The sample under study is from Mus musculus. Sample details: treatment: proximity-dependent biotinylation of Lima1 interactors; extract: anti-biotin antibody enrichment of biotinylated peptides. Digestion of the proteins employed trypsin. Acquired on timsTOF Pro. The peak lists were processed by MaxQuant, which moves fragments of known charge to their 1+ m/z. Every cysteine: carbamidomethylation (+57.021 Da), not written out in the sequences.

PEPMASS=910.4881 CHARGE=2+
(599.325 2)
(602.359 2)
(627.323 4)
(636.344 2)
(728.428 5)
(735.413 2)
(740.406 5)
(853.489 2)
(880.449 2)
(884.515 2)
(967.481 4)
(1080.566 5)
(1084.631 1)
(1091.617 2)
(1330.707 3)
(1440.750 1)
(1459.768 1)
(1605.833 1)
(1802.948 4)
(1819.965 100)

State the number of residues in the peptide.
15 residues in total.

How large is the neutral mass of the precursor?
(m/z − 1.00728) × 2 = 1818.962 Da.

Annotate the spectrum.
- 599.325: a5
- 602.359: y5
- 627.323: b5
- 740.406: b6
- 853.489: b7
- 880.449: y7
- 967.481: y8
- 1080.566: y9
- 1330.707: y11
- 1440.750: y12-H2O
- 1605.833: y13
- 1819.965: precursor

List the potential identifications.
LTFQHILSYDTVVQR (confident, 99%)

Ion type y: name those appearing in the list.
y5, y7, y8, y9, y11 and y13.

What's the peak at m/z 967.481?
Ion: y8. m/z: 967.481. Corresponds to the last 8 residues (SYDTVVQR), charge 1+.

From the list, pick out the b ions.
b5, b6 and b7.

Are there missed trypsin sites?
It has none.